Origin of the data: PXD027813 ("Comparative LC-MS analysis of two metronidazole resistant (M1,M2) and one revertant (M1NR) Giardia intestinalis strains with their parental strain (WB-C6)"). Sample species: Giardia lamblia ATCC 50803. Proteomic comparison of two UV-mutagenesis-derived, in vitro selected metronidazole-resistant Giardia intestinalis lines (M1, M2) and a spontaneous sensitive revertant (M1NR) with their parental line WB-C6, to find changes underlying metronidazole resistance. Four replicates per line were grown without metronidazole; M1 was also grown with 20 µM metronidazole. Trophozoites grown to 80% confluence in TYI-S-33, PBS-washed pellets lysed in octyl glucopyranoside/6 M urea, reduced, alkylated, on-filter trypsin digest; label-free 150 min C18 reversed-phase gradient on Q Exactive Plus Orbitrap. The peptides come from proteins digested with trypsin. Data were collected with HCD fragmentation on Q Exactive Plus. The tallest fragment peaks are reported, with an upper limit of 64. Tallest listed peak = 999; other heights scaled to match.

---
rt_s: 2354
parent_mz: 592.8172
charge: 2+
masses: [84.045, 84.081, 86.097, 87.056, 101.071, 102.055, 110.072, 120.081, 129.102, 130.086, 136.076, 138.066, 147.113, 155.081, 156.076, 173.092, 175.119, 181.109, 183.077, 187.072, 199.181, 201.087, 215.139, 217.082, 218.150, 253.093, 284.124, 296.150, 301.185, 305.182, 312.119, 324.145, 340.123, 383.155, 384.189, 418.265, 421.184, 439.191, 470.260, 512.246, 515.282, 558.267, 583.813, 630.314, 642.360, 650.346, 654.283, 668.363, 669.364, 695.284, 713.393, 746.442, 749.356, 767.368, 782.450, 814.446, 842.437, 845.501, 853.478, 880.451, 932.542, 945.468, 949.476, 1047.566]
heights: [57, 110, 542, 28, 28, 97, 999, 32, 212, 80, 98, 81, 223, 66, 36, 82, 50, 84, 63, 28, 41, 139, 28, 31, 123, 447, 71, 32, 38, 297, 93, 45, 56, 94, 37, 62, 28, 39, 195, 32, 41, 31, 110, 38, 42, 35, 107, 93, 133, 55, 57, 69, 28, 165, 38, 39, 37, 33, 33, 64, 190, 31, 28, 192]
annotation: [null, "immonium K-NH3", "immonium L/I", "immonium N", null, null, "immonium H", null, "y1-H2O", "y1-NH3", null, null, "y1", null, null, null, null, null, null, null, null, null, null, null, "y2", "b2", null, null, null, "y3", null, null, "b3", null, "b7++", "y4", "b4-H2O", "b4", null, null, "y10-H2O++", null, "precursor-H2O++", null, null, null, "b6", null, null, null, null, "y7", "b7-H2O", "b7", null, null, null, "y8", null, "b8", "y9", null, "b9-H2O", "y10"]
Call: HDSVTNLISAK
Confidence: 99%
Modified residues: none | Chemical formula: C50H85N15O18 | Monoisotopic mass: 1183.6197 Da | Precursor error: +0.1 ppm | Share of listed intensity explained: 65% | Cleavages seen: 9 of 10 | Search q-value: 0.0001 | Measured neutral mass: 1183.620 Da